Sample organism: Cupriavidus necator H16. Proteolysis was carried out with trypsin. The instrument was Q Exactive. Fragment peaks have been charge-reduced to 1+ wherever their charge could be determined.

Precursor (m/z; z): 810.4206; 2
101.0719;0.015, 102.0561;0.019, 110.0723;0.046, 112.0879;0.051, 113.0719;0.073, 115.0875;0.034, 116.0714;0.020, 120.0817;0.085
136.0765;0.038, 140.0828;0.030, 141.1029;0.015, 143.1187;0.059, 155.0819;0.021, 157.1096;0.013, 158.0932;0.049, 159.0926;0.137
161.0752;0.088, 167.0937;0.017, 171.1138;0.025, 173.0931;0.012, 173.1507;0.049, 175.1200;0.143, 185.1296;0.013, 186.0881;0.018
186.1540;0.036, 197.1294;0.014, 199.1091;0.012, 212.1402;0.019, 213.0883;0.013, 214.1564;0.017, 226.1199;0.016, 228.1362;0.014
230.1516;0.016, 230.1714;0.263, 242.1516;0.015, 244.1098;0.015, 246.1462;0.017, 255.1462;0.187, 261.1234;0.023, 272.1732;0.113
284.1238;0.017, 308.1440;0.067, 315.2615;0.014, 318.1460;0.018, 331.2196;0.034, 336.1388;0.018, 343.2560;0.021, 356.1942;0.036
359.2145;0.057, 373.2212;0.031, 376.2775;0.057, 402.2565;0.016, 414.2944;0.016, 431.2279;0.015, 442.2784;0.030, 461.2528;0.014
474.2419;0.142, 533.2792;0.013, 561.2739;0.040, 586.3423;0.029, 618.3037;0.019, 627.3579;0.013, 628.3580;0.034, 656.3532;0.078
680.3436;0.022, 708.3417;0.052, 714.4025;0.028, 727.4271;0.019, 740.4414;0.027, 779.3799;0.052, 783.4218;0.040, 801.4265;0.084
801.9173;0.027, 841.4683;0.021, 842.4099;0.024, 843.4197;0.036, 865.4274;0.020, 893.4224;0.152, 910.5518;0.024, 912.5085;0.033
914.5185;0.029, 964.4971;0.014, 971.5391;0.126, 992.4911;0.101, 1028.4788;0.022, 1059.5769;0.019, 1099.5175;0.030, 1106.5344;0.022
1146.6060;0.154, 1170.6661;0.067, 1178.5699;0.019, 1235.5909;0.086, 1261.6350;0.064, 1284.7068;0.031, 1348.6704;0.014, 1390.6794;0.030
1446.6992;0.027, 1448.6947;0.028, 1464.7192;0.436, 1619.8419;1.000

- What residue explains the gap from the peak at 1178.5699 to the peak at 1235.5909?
  Gap: 57.0210 | Match: glycine (G) | Residue mass: 57.0215

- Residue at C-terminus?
  That is arginine (R).

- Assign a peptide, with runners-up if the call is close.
  - (tmt)-EDSFANVWGIPR (confidence 0.99)

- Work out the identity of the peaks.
  175.1200 -> y_1+, 272.1732 -> y_2+, 442.2784 -> y_4+, 628.3580 -> y_5+, 727.4271 -> y_6+, 841.4683 -> y_7+, 912.5085 -> y_8+, 1059.5769 -> y_9+, 1146.6060 -> y_10+, 1261.6350 -> y_11+, 359.2145 -> b_1+, 474.2419 -> b_2+, 561.2739 -> b_3+, 708.3417 -> b_4+, 779.3799 -> b_5+, 893.4224 -> b_6+, 992.4911 -> b_7+, 1178.5699 -> b_8+, 1235.5909 -> b_9+, 1348.6704 -> b_10+, 157.1096 -> y_1-H2O+, 158.0932 -> y_1-NH3+, 255.1462 -> y_2-NH3+, 331.2196 -> a_1+, 533.2792 -> a_3+, 680.3436 -> a_4+, 865.4274 -> a_6+, 964.4971 -> a_7+, 801.4265 -> parent-H2O++, 801.9173 -> parent-NH3++, 1619.8419 -> parent+, 102.0561 -> Imm-E, 112.0879 -> Imm-R-NH3, 120.0817 -> Imm-F, 159.0926 -> Imm-W, 230.1714 -> whole tag

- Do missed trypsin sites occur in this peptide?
  No.

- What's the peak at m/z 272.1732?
  Peak at m/z 272.1732, assigned y_2+: the last 2 residues (PR), charge 1+.